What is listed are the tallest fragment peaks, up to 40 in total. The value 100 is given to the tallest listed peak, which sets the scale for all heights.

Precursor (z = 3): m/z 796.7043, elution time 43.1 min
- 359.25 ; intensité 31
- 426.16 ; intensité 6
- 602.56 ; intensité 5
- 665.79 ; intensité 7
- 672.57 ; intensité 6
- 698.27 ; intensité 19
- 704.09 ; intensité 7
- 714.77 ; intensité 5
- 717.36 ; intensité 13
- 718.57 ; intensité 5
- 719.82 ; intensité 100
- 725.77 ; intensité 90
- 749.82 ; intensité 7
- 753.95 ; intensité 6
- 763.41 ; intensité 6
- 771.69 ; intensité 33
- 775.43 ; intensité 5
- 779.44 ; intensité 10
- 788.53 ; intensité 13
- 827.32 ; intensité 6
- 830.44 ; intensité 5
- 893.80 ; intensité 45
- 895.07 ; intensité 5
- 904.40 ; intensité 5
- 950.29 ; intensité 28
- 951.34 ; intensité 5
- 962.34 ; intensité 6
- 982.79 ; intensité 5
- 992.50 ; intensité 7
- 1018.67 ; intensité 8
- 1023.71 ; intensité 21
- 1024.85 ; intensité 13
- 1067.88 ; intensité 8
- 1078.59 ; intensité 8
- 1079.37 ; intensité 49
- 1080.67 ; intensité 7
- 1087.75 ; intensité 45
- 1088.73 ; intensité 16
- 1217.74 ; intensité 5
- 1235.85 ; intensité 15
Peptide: TIQM[+15.9949]IDEFSDVNEGEKELM[+15.9949]K
Confidence: probable, 90%
Mods: oxidation on M4 and oxidation on M19 | Bonds covered: 6 of 19 | From protein: Polycomb protein Su(z)12 (Su(z)12, Q9NJG9) | Location: 560-579 | Measured neutral mass: 2387.091 Da | Order not shown by the fragments: T1-I2, D6-E7, S9-K20
Assignments:
| m/z | ion |
|---|---|
| 725.77 | y18³⁺ |
| 1087.75 | y18²⁺ |
| 893.80 | y15²⁺ |
| 771.69 | y13²⁺ |
| 950.29 | y16²⁺ |
| 1023.71 | y17²⁺ |
| 698.27 | y12²⁺ |
| 1078.59 | y18-H2O²⁺ |
| 830.44 | b7-NH3 |
| 775.43 | y6-H2O |

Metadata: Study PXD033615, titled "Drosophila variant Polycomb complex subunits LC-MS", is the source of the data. The biological source of the sample is Drosophila melanogaster. Experimental condition: material: embryo nuclear extract; time: 12 to 24 h embryos; treatment: bait Jarid2; genotype: BioTAP-tagged transgenic line; method: BioTAP-XL affinity purification. Cleavage enzyme: trypsin. Fragmentation method: CID. Low-resolution MS/MS; allow 0.5 m/z on fragment masses.